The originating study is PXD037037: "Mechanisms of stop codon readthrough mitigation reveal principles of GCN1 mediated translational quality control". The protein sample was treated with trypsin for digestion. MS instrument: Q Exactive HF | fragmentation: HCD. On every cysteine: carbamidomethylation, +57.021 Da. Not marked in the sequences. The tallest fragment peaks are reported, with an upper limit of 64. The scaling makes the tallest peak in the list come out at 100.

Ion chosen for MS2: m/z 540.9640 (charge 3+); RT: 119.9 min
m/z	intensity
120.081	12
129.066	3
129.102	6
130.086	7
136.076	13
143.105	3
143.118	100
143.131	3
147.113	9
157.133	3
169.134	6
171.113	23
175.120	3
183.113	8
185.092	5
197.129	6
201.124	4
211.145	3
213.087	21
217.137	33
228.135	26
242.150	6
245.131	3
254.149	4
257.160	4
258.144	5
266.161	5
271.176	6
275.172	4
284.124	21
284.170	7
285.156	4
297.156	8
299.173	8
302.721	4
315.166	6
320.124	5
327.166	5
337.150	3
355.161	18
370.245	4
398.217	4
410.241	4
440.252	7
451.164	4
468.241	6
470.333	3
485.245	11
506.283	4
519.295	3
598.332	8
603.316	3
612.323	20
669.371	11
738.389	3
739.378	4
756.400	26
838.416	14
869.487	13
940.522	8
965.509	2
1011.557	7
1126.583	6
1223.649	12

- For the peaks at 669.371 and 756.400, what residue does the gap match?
  The gap equals 87.029 and corresponds to serine (S), which has a residue mass of 87.032.

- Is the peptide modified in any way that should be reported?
  No, nothing to report.

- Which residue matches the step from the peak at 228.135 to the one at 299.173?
  The peaks are 71.038 apart, matching alanine (A) with residue mass 71.037.

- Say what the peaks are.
  y1+ +K at 147.11; y2+ +H at 284.17; y3+ +N at 398.22; y4+ +S at 485.25; y5+ +L at 598.33; y6+ +A at 669.37; y7+ +S at 756.40; y8+ +L at 869.49; y9+ +A at 940.52; y10+ +A at 1011.56; y10++ at 506.28; y11+ +D at 1126.58; y12++ +P at 612.32; b2+ +GI at 171.11; b3+ +G at 228.14; b4+ +A at 299.17; b14+ at 1223.65; y1-H2O+ at 129.10; y1-NH3+ at 130.09; y2-H2O+ at 266.16; y7-H2O+ at 738.39; y7-NH3+ at 739.38; y12-H2O++ at 603.32; a2+ at 143.12; a4+ at 271.18; internal-GA at 129.07; internal-VP-CO at 169.13; internal-LS-H2O at 183.11; internal-PD-CO at 185.09; internal-VP at 197.13; internal-LS at 201.12; internal-PD at 213.09; internal-IGA at 242.15; internal-PDA at 284.12; internal-LSN-H2O at 297.16; internal-LSN at 315.17; internal-PDAA at 355.16

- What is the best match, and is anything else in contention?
  GIGAVPDAALSALSNHK - 99%

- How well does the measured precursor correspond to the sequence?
  The calculated m/z equals 540.9616; accordingly, the error equals +4.3 ppm.

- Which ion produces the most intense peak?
  Peak at m/z 143.118, assigned a2+: the first 2 residues (GI), charge 1+, minus CO.

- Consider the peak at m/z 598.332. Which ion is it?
  The signal at m/z 598.332 corresponds to y5+, namely the last 5 residues (LSNHK), charge 1+.

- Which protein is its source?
  Acetyl-CoA hydrolase (acer-1, Q18599, Caenorhabditis elegans), residues 249 to 265.